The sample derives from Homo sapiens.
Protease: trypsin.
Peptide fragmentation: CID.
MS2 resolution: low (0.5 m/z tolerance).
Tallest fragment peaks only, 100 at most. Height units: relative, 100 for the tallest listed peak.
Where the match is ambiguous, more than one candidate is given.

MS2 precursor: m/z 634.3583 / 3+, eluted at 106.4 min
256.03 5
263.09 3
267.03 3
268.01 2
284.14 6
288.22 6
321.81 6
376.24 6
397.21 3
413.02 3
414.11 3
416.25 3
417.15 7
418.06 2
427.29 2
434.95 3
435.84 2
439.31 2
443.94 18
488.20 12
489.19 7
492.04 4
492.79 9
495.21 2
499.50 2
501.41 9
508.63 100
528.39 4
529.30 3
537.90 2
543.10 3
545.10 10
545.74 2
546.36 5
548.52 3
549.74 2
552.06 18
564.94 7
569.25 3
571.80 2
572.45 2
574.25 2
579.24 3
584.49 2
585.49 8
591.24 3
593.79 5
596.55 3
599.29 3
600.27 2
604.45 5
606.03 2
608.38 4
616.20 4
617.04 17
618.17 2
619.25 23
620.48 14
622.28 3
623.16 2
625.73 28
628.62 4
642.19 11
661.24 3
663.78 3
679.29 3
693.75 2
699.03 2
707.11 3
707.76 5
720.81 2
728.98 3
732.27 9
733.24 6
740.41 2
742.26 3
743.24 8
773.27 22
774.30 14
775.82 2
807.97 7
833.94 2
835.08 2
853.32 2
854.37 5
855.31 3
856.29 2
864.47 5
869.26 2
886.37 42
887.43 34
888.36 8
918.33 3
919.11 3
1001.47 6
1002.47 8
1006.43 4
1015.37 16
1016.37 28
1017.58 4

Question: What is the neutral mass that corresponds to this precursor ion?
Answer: The neutral mass is 1900.053 Da, from (m/z − 1.00728) × 3.

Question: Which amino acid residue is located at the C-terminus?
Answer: R = arginine.

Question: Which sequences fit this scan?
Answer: [TMT6plex]-TTLPMLPWLMAEIR
Assignment confidence: 0.99

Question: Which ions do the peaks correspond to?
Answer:
ion	m/z
y8++	508.63
b6	886.37
y5	619.25
b5	773.27
y8	1015.37
b5 M+1	774.30
y4	488.20
b4	642.19
b3	545.10
y6	732.27
b7++	492.79
b8++	585.49
y3	417.15
y7	918.33
y3 M+1	418.06